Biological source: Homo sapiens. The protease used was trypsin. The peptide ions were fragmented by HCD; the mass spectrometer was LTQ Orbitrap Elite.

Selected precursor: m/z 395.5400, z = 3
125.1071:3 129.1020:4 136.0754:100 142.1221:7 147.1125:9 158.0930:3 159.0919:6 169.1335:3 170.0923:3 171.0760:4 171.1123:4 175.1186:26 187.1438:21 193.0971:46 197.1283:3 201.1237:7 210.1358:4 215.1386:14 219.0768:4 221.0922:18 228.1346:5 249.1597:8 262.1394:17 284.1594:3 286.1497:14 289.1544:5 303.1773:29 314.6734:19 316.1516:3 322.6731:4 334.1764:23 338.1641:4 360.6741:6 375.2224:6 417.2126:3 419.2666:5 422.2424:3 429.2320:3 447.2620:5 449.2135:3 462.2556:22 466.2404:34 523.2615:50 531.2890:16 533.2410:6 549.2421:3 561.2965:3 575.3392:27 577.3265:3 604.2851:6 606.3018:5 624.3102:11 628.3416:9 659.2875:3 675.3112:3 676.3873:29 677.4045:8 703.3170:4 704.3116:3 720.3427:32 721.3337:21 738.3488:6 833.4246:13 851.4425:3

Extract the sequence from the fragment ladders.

A neutral mass of 1183.598 Da follows from the precursor at m/z 395.5400 with charge 3+.

The y ladder begins at 19.018 (water plus a proton) and is read from the C-terminus:
y1 175.1186: +156.1008 = R
y2 303.1773: +128.0587 = Q
y3 466.2404: +163.0631 = Y
y4 523.2615: +57.0211 = G
y5 624.3102: +101.0487 = T
y6 738.3488: +114.0386 = N
y7 851.4425: +113.0937 = L/I
Whole peptide (MH+) minus the last y ion: 333.16 = a gap that could be F + W

The b series is read from the N-terminus and starts from a proton (1.007):
b2 171.1123: +170.1050 = a gap that could be A + V, or G + L/I
b3 334.1764: +163.0641 = Y
b4 447.2620: +113.0856 = L/I
b5 561.2965: +114.0345 = N

Putting the steps together: {170.1050}YLNTGYQR. This is not a full sequence. Each L may be isoleucine.

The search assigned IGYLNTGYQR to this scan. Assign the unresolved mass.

Gap 170.1050 -> IG (170.106)
Its calculated mass is 1183.599 Da, and the precursor gives 1183.598.

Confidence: near certain
Annotation: 136.0754 = imm Y, 158.0930 = y(1)-NH3, 171.1123 = b(2), 175.1186 = y(1), 193.0971 = int GY-CO, 221.0922 = int GY, 228.1346 = int LN, 286.1497 = y(2)-NH3, 303.1773 = y(2), 334.1764 = b(3), 360.6741 = y(6)-H2O++, 417.2126 = y(7)-H2O++, 419.2666 = a(4), 447.2620 = b(4), 449.2135 = y(3)-NH3, 466.2404 = y(3), 523.2615 = y(4), 561.2965 = b(5), 606.3018 = y(5)-H2O, 624.3102 = y(5), 720.3427 = y(6)-H2O, 721.3337 = y(6)-NH3, 738.3488 = y(6), 833.4246 = y(7)-H2O, 851.4425 = y(7)